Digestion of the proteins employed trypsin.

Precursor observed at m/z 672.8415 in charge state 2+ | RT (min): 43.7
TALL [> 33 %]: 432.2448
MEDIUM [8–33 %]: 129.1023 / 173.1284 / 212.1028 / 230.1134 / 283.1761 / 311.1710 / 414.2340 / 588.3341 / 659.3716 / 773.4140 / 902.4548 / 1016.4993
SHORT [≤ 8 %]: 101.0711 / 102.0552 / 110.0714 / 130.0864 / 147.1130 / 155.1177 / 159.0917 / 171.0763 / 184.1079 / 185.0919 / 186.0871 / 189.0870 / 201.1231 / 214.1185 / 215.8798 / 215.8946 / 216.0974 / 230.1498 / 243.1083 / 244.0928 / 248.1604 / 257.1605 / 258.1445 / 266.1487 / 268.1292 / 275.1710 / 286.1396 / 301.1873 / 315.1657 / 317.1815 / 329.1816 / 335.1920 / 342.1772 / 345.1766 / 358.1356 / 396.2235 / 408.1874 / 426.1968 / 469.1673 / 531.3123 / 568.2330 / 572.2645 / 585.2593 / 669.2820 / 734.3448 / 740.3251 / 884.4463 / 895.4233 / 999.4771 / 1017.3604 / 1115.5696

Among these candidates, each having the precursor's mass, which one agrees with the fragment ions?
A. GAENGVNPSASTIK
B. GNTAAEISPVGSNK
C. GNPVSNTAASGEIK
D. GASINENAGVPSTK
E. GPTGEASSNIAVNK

D: GASINENAGVPSTK. The b and y ion matches total 1 for A, 1 for B, 1 for C, 13 for D and 1 for E.

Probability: 99%
Ion assignments: 432.2448: y4; 1016.4993: y10; 773.4140: y8; 588.3341: y6; 311.1710: b4-H2O; 902.4548: y9; 659.3716: y7; 414.2340: y4-H2O; 173.1284: internal SI-CO; 129.1023: y1-H2O; 248.1604: y2; 335.1920: y3; 147.1130: y1; 426.1968: b5-NH3; 185.0919: internal PS; 216.0974: b3; 268.1292: internal PST-H2O; 999.4771: y10-NH3; 244.0928: internal NE; 130.0864: y1-NH3; 102.0552: imm(E); 201.1231: internal SI; 243.1083: internal NAG; 101.0711: a2; 329.1816: b4; 286.1396: internal PST; 301.1873: a4; 531.3123: y5; 895.4233: b10-H2O; 230.1498: y2-H2O; 189.0870: internal ST; 171.0763: internal ST-H2O; 884.4463: y9-H2O; 186.0871: internal NA; 740.3251: b8-NH3; 317.1815: y3-H2O; 315.1657: internal SIN; 358.1356: internal NEN; 669.2820: b7-NH3; 342.1772: internal NAGV; 572.2645: b6